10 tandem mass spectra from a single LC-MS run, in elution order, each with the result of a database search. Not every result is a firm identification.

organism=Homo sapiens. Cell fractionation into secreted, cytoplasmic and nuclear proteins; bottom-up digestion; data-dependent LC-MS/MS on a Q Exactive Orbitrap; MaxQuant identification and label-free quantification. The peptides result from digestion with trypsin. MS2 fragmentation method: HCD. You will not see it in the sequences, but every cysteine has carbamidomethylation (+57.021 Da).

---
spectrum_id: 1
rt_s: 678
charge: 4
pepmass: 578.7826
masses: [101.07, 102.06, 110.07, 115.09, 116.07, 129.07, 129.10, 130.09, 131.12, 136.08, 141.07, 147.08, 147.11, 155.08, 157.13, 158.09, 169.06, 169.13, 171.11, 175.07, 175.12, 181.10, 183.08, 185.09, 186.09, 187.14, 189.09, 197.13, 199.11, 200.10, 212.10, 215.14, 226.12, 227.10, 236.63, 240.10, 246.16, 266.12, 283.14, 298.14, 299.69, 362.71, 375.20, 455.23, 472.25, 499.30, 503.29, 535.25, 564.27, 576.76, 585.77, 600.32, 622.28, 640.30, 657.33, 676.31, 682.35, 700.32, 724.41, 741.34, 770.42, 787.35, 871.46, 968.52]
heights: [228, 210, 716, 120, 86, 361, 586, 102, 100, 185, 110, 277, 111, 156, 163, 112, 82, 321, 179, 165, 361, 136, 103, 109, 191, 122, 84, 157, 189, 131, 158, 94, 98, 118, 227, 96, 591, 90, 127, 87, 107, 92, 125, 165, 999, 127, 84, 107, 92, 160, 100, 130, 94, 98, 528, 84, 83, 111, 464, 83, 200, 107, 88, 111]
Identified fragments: y1 +R (175.12), y2 +A (246.16), y3 +E (375.20), y4 +P (472.25), y4 2+ (236.63), y5 +Q (600.32), y6 +G (657.33), y7 +L (770.42), y8 +T (871.46), y9 +P (968.52), b2 +SS (175.07), b12 2+ (622.28), y1-NH3 (158.09), y4-NH3 (455.23), y6-NH3 (640.30), a2 (147.08), int. PG (155.08), int. PV-CO (169.13), int. LG (171.11), int. TP-H2O (181.10), int. SP (185.09), int. GQ (186.09), int. TL-CO (187.14), int. PV (197.13), int. TP (199.11), int. TL (215.14), int. QP (226.12), int. PE (227.10), int. PGQ (283.14), int. PEA (298.14), int. PVN[Deamidated]NHH (700.32), immonium Q (101.07), immonium E (102.06), immonium H (110.07)
Possible sequences:
  SSPVN[Deamidated]NHHSPGQTPTLGQPEAR 0.35
  SSPVNN[Deamidated]HHSPGQTPTLGQPEAR 0.35
  SSPVNNHHSPGQ[Deamidated]TPTLGQPEAR 0.25

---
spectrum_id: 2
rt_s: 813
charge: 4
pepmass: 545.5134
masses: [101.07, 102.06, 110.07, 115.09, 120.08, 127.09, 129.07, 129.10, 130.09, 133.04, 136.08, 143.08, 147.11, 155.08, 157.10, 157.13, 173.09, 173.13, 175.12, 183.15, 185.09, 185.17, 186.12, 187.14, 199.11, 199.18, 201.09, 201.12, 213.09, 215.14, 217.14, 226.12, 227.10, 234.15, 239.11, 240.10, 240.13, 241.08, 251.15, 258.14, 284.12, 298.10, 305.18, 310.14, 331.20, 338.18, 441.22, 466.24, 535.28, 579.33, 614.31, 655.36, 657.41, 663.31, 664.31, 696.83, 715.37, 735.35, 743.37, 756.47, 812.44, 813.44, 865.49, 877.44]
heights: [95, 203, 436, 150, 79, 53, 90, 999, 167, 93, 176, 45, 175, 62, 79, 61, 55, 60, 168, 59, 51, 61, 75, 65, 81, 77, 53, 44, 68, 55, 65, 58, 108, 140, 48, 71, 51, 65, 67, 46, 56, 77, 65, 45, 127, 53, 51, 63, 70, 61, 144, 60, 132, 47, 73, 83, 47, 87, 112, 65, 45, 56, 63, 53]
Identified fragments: y1 +K (147.11), y2 +S (234.15), y3 +A (305.18), y5 +TE (535.28), y6 +E (664.31), y7 +A (735.35), b2 +AA (143.08), y1-H2O (129.10), y1-NH3 (130.09), a2 (115.09), immonium E (102.06), immonium H (110.07), immonium C(cam) (133.04), immonium Y (136.08)
Possible sequences:
  AACHLKLEDYDKAETEASK 0.90
Theoretical neutral mass: 2178.0263 Da; Cleavages seen: 7 of 18; Taxon: Homo sapiens

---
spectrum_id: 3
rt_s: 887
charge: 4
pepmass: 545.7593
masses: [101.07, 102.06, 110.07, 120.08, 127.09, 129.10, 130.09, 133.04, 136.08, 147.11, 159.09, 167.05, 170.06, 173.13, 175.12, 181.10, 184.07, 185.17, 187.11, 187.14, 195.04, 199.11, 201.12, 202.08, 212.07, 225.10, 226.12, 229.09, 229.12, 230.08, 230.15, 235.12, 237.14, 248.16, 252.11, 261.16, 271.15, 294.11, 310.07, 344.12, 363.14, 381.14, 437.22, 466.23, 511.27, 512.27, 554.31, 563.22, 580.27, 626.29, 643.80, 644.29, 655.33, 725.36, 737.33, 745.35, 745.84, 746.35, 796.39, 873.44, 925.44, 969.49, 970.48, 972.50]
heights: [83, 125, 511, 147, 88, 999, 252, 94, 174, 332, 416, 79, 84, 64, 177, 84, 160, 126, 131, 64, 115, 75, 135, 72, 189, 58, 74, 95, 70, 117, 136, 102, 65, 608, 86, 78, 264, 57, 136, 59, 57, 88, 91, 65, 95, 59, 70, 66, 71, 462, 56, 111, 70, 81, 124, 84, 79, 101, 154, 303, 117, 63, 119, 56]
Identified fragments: y1 +K (147.11), y2 +T (248.16), y8 (873.44), y8 2+ (437.22), y12 2+ (655.33), b2 +NN (229.09), b3 +D (344.12), y1-H2O (129.10), y1-NH3 (130.09), y2-H2O (230.15), b2-NH3 (212.07), int. PGRAED (626.29), immonium Q (101.07), immonium E (102.06), immonium H (110.07), immonium W (159.09)
Possible sequences:
  NNDVWQNHEAVPGRAEDTK 0.90
Theoretical neutral mass: 2179.0043 Da; Cleavages seen: 6 of 18; Taxon: Homo sapiens

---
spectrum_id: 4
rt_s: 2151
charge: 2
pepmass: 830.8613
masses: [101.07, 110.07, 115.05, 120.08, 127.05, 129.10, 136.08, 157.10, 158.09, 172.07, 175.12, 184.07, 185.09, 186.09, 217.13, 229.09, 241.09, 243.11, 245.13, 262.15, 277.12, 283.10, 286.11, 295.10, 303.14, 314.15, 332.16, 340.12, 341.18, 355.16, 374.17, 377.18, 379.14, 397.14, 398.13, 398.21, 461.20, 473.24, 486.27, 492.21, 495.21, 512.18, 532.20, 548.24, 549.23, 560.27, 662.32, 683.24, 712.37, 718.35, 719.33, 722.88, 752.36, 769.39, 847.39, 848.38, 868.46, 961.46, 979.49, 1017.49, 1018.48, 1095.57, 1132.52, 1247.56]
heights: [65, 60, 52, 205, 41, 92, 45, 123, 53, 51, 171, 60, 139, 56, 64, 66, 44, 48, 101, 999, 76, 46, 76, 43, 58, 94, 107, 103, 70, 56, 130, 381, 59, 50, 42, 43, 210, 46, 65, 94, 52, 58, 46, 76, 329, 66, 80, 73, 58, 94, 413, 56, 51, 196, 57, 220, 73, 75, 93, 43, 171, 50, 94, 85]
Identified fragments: y1 +R (175.12), y2 +S (262.15), y3 +D (377.18), y4 +N[Deamidated] (492.21), y5 +G (549.23), y6 +L (662.32), y7 +G (719.33), y8 +E (848.38), y9 +L (961.46), y10 +G (1018.48), y11 +N (1132.52), y12 +D (1247.56), b2 +GG (115.05), b3 +G (172.07), b4 +G (229.09), b5 +G (286.11), y1-NH3 (158.09), y2-NH3 (245.13), y5-NH3 (532.20), b6-NH3 (397.14), b7-NH3 (512.18), b9-NH3 (683.24), int. GQ (186.09), int. GGQ (243.11), immonium Q (101.07)
Possible sequences:
  GGGGGQDNGLEGLGN[Deamidated]DSR 0.99
Theoretical neutral mass: 1659.7085 Da; Cleavages seen: 16 of 17; Taxon: Homo sapiens

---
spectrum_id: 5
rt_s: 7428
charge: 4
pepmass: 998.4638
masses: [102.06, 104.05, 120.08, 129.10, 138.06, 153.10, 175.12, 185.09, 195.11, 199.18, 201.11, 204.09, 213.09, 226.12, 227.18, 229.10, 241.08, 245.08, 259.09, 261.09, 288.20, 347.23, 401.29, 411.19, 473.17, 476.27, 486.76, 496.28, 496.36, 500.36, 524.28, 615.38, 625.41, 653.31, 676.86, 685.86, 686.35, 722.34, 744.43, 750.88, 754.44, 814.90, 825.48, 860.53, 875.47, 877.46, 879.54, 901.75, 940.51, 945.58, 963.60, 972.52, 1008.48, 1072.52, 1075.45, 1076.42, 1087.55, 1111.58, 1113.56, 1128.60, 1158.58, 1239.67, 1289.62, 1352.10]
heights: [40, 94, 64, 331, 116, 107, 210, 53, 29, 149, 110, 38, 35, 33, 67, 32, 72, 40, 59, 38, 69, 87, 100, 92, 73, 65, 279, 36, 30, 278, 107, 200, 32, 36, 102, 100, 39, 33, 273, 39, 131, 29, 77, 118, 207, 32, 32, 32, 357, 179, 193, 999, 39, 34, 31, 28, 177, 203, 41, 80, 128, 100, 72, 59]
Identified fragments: y1 +R (175.12), y2 +I (288.20), y3 +I (401.29), y4 +V (500.36), y5 +D (615.38), y6 +E (744.43), y7 +M (875.47), y8 +P (972.52), y8 2+ (486.76), y9 +D (1087.55), y10 +A (1158.58), y11 +M (1289.62), b2 +LI (227.18), b4 +IR (496.36), b5 +E (625.41), b6 +E (754.44), b7 +A (825.48), b8 +D (940.51), b10 +GN (1111.58), b11 +K (1239.67), b12 2+ +M (685.86), b14 2+ +EE (814.90), b12-H2O 2+ (676.86), a2 (199.18), int. DP-CO (185.09), int. PM-CO (201.11), int. DP (213.09), int. PM (229.10), int. EE-H2O (241.08), int. ED (245.08), int. EE (259.09), int. ME (261.09), int. DPME (473.17), immonium E (102.06), immonium M (104.05)
Possible sequences:
  LIIREEADGNKMEEEEGAKGEDEEMADPMEDVIIR 0.99
Theoretical neutral mass: 3989.8180 Da; Cleavages seen: 21 of 34; Taxon: Homo sapiens

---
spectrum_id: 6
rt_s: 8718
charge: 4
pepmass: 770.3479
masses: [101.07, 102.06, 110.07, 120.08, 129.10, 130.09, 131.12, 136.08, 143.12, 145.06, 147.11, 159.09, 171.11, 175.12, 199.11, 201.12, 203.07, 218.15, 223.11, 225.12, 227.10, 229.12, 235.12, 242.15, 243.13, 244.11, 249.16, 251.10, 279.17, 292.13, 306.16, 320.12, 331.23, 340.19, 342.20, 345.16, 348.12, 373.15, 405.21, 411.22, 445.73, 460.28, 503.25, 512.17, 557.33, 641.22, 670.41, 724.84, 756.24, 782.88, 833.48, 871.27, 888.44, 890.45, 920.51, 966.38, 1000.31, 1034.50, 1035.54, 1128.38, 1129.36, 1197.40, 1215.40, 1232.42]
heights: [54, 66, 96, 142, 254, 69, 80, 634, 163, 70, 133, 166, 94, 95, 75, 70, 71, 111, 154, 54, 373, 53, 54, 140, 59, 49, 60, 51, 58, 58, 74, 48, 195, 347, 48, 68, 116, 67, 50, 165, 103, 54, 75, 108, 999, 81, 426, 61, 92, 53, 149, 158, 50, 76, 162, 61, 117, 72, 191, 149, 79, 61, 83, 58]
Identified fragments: y1 +K (147.11), y2 +A (218.15), y3 +L (331.23), y4 +E (460.28), y5 +P (557.33), y5 2+ (279.17), y6 +L (670.41), y7 +Y (833.48), y8 +S (920.51), y9 +D (1035.54), b5 (512.17), b6 +E (641.22), b7 +D (756.24), b8 +D (871.27), b9 +E (1000.31), b10 +Q (1128.38), b11 +S (1215.40), y1-H2O (129.10), y1-NH3 (130.09), y2-NH3 (201.12), b11-H2O (1197.40), a2 (145.06), int. GL-CO (143.12), int. GL (171.11), int. PE-CO (199.11), int. DS (203.07), int. SY-CO (223.11), int. LE-H2O (225.12), int. PE (227.10), int. LD (229.12), int. LE (243.13), int. SY (251.10), int. LPE (340.19), int. PELA (411.22), int. YLPE (503.25), immonium Q (101.07), immonium E (102.06), immonium H (110.07), immonium Y (136.08)
Possible sequences:
  N[Deamidated]GDSHEDDEQSKLEGSGSGLDSYLPELAK 0.99
Theoretical neutral mass: 3077.3585 Da; Cleavages seen: 16 of 28; Taxon: Homo sapiens

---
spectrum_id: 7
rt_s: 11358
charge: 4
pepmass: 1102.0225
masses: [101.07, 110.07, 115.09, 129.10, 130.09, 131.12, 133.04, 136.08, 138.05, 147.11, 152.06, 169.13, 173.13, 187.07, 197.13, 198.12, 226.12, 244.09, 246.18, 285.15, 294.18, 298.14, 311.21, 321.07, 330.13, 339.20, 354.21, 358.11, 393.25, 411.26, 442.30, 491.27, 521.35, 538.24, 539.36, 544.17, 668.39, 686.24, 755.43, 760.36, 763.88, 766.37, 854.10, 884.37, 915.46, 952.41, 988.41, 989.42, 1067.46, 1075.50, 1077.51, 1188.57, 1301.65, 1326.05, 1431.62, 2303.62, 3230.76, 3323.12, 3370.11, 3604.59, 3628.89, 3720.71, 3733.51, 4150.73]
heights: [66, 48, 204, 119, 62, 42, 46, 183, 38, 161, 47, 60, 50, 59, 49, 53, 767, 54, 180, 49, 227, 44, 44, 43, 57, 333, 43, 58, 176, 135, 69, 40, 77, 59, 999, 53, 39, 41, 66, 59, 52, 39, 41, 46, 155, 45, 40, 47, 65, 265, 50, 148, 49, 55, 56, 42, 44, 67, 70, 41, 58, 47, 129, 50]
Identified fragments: y1 +K (147.11), y2 +V (246.18), y3 2+ +V (173.13), y4 +P (442.30), y5 +P (539.36), y6 +E (668.39), y7 +S (755.43), y8 +C (915.46), y9 +C (1075.50), y9 2+ (538.24), y10 +I (1188.57), y11 +I (1301.65), y13 2+ +PQ (763.88), b2 +QD (244.09), y1-H2O (129.10), y1-NH3 (130.09), b3-NH3 (358.11), b5-NH3 (544.17), a1 (101.07), int. PPV (294.18), int. EEA (330.13), int. LPQ (339.20), int. PQK (354.21), int. PPVV (393.25), immonium H (110.07), immonium C(cam) (133.04)
Possible sequences:
  QDMGEEAEEEPQKVNGEVSHVDIDVLPQIICCSEPPVVK with an M+1 precursor 0.70
  QDMGEEAEEEPQKVN[Deamidated]GEVSHVDIDVLPQIICCSEPPVVK 0.15
  none of these 0.15
Taxon: Homo sapiens

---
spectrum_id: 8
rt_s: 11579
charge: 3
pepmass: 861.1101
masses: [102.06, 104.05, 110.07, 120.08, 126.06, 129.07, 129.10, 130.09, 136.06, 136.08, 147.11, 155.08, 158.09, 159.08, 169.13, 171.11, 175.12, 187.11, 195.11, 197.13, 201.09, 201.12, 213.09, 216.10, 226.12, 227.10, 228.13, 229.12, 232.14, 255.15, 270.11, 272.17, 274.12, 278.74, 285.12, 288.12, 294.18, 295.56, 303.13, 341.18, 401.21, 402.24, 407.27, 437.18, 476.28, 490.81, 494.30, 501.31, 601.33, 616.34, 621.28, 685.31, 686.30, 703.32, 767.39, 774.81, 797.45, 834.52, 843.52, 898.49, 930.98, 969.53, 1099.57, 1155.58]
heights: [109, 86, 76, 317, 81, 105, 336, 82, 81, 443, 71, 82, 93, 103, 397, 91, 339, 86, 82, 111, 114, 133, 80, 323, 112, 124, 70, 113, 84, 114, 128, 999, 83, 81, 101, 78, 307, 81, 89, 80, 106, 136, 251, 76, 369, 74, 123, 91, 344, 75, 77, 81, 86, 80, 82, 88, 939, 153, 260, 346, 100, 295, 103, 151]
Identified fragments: y1 +R (175.12), y2 +P (272.17), y3 +E (401.21), y5 +SI (601.33), y7 +PV (797.45), y8 +T (898.49), y9 +A (969.53), y11 +GE (1155.58), b2 +TN (216.10), b3 +S (303.13), b7 (703.32), y1-NH3 (158.09), y2-NH3 (255.15), y18-H2O 2+ (930.98), b3-H2O (285.12), b7-H2O (685.31), b7-NH3 (686.30), int. SA (159.08), int. PV-CO (169.13), int. SV (187.11), int. PP (195.11), int. PV (197.13), int. AE (201.09), int. VT (201.12), int. EP (227.10), int. EV (229.12), int. SAE-H2O (270.11), int. SAE (288.12), int. PPV (294.18), int. PPVL (407.27), int. PPVLS (494.30), immonium E (102.06), immonium M (104.05)
Possible sequences:
  TNSAEVTPPVLSVMGEATPVSIEPR 0.90
Theoretical neutral mass: 2580.3105 Da; Cleavages seen: 11 of 24; Taxon: Homo sapiens

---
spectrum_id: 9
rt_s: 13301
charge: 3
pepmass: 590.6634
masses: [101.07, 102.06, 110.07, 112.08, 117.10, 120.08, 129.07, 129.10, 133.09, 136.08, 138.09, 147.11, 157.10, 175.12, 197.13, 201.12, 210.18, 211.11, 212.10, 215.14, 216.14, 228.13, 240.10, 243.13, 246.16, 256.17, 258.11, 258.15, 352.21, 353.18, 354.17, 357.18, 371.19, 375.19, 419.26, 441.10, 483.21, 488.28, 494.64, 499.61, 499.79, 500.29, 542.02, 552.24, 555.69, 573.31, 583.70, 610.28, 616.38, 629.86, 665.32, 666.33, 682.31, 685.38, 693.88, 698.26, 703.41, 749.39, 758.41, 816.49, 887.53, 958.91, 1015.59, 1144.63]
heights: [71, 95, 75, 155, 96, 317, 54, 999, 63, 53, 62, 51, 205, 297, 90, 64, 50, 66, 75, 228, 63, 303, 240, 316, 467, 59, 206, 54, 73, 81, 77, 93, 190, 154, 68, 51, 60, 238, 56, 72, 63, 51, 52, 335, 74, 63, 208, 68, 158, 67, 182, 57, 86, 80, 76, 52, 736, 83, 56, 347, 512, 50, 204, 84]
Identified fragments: y1 +R (175.12), y2 +A (246.16), y3 +E (375.19), y4 +L (488.28), y5 +K (616.38), y6 +S (703.41), y6 2+ (352.21), y7 +I (816.49), y8 +A (887.53), y9 +Q (1015.59), y10 +Q[Deamidated] (1144.63), y12 2+ +EL (693.88), b2 +GV (157.10), b3 +V (256.17), y12-NH3 2+ (685.38), y13-NH3 2+ (749.39), a2 (129.10), int. IS (201.12), int. EL-CO (215.14), int. SK (216.14), int. VQ (228.13), int. QE-H2O (240.10), int. EL (243.13), int. QE (258.11), int. QEL-H2O (353.18), int. VQE (357.18), int. QEL (371.19), immonium Q (101.07), immonium E (102.06)
Possible sequences:
  GVVQELQ[Deamidated]QAISKLEAR 0.95
Theoretical neutral mass: 1768.9683 Da; Cleavages seen: 13 of 15; Taxon: Homo sapiens

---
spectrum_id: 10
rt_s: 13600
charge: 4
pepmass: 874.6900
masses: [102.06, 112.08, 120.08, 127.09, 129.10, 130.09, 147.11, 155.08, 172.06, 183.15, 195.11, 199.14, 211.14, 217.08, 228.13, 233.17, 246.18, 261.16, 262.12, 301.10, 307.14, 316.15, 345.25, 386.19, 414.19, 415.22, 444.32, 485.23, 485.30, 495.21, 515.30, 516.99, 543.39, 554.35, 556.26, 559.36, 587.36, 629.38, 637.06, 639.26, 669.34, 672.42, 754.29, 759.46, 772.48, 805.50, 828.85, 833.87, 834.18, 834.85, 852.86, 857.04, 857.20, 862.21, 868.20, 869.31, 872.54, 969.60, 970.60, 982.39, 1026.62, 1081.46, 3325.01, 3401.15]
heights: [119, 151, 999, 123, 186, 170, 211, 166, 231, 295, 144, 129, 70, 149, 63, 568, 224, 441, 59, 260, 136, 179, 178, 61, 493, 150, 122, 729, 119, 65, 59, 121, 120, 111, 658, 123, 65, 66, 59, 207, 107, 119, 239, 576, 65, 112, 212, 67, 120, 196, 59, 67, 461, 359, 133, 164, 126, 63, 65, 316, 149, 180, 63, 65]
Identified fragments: y1 +K (147.11), y2 +V (246.18), y3 +V (345.25), y4 +V (444.32), y5 +V (543.39), y6 +E (672.42), y7 +S (759.46), y8 +I (872.54), y9 +P (969.60), y9 2+ (485.30), y10 +G (1026.62), b2 +LF (261.16), b6 (587.36), y1-H2O (129.10), y1-NH3 (130.09), a2 (233.17), int. GGL (228.13), int. SEV (316.15), int. SEVV (415.22), immonium E (102.06), immonium F (120.08), y9 isotope (970.60)
Possible sequences:
  LFVGGLNFN[Deamidated]TDEQALEDHFSSFGPISEVVVVK 0.30
  LFVGGLN[Deamidated]FNTDEQALEDHFSSFGPISEVVVVK 0.25
  LFVGGLNFNTDEQ[Deamidated]ALEDHFSSFGPISEVVVVK 0.15
  LFVGGLNFNTDEQALEDHFSSFGPISEVVVVK with an M+1 precursor 0.15
Taxon: Homo sapiens